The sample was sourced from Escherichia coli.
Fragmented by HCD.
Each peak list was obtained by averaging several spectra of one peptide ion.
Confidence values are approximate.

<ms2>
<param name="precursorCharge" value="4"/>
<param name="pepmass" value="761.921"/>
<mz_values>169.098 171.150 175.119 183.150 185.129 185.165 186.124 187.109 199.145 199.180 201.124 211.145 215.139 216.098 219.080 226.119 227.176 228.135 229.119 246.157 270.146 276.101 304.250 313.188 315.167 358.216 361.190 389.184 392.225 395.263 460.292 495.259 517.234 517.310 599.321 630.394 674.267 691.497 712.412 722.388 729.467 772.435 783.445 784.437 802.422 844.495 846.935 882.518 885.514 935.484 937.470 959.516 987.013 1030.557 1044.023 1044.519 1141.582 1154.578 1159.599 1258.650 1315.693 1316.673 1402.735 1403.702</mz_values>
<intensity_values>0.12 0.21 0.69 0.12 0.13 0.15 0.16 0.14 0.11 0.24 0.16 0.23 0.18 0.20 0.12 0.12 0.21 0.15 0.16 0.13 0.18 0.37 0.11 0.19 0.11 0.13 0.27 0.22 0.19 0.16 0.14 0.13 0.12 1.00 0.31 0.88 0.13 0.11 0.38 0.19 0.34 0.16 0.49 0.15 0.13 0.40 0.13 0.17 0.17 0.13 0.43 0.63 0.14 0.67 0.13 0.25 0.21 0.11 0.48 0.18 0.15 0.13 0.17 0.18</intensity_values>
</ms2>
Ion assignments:
- y1+, 175.12
- y2+, 246.16
- y4+, 460.29
- y5+, 517.31
- y6+, 630.39
- y7+, 729.47
- y8+, 844.50
- y9+, 959.52
- y10+, 1030.56
- y11+, 1159.60
- y12+, 1258.65
- y13+, 1315.69
- y14+, 1402.74
- b2+, 211.15
- b15++, 772.44
- y11-H2O+, 1141.58
- b4-H2O++, 201.12
- b18-NH3++, 885.51
- a2+, 183.15
- int VS-H2O, 169.10
- int LA, 185.13
- int VS, 187.11
- int LL-CO, 199.18
- int TL, 215.14
- int LL, 227.18
- int VE, 229.12
- int AVSG, 315.17
- int PLLA, 395.26
Best candidate: PLHAMVKAMGLPLLAVSGVEADDVIGTLAR
Confidence: secure
Monoisotopic mass: 3043.6562 Da; Bond coverage: 15 of 29; Taxon: Escherichia coli; Order not shown by the fragments: P1-L2, H3-A15, T27-L28